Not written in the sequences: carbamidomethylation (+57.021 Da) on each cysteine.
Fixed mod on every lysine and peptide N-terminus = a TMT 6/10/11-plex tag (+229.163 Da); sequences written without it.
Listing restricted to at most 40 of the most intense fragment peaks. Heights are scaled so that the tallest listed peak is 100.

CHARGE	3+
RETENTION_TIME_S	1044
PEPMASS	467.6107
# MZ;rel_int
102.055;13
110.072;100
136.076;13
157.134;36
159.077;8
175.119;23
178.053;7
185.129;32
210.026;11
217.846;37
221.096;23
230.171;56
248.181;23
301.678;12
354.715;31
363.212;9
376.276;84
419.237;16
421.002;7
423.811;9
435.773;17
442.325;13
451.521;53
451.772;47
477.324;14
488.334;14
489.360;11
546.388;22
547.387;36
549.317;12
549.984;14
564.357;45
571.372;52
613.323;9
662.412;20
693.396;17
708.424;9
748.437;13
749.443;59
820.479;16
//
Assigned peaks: y1+ +K = 376.28, y2+ +T = 477.32, y3+ +S = 564.36, y4+ +E = 693.40, b2+ +LV = 442.33, b3+ +E = 571.37, b4+ +H = 708.42, b4++ = 354.72, b5++ +E = 419.24, imm E = 102.06, imm H = 110.07, tag ion = 230.17
Best hit: LVEHESTK (prob. 99%)
Mods: only the fixed ones; Precursor error: +1.9 ppm; Explained intensity: 43%; Bonds covered: 6 of 7; From protein: Protein bassoon (Bsn, O88778); Residues: 2944-2951; Organism: Rattus norvegicus; Measured neutral mass: 1399.810 Da

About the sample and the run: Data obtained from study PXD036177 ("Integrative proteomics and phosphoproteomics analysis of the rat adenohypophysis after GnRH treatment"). The sample derives from Rattus norvegicus. Sample conditions: material: adenohypophysis; multiplexed conditions: negative control and GnRH (gonadorelin) treated. enzyme=trypsin. Instrument: Q Exactive HF; fragmentation: HCD.